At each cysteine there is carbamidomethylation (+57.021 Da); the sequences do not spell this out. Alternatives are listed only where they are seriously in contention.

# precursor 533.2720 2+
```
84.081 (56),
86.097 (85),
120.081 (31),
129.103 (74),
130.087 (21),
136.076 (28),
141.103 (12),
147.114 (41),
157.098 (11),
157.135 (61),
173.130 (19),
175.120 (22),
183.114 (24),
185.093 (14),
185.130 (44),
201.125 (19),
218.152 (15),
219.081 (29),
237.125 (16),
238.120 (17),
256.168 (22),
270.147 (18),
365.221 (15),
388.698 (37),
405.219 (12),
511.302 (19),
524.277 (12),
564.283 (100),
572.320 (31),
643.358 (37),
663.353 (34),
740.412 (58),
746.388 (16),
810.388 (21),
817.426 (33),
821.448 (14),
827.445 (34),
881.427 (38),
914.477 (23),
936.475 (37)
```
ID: ALAM(+15.99)VP(+15.99)FER
Confidence: 70%
Lower-ranked matches: none of these (confidence 30%)
Fragment annotation: 86.097 is imm L/I; 120.081 is imm F; 157.135 is a2; 175.120 is y1; 185.130 is b2; 256.168 is b3; 524.277 is precursor-H2O^2; 564.283 is y4; 663.353 is y5; 746.388 is y6-CH4SO; 810.388 is y6; 817.426 is y7-CH4SO; 881.427 is y7

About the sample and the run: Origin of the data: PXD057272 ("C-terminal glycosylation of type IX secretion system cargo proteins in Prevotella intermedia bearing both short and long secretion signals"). The origin of the sample is Prevotella intermedia ATCC 25611 = DSM 20706. Conditions of this sample: strain: ATCC 25611; medium: brain-heart infusion and tryptic soy broth with hemin, vitamin K and cysteine; time: 24 h growth. Proteolysis: trypsin. MS used: Orbitrap Fusion Lumos.